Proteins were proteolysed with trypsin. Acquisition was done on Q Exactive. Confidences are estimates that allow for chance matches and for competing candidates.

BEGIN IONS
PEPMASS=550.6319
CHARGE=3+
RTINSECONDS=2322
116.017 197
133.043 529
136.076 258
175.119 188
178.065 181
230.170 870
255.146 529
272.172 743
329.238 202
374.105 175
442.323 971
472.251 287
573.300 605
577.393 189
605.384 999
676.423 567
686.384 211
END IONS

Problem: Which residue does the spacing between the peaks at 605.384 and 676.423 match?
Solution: Observed difference: 71.039. Matching residue: alanine (A). Residue mass: 71.037.

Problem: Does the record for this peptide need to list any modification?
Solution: Yes. Modification entry: a TMT 6/10/11-plex tag on the N-terminus and carbamidomethylation on C5.

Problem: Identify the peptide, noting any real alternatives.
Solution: [+229.1629]-VLYAC[+57.0215]QLTAEPR - 0.99

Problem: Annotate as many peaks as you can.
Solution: 605.384 = b3; 442.323 = b2; 230.170 = whole tag; 272.172 = y2; 573.300 = y5; 676.423 = b4; 133.043 = imm. C(cam); 255.146 = y2-NH3; 472.251 = y4; 136.076 = imm. Y; 686.384 = y6; 329.238 = b1; 577.393 = a3; 175.119 = y1

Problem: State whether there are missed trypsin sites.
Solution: No site was missed.

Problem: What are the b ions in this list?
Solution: b1, b2, b3 and b4.

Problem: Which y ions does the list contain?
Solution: y1, y2, y4, y5 and y6.

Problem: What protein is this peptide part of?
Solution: Elongation factor 2b (eef2b, Q6P3J5), residues 728 to 739.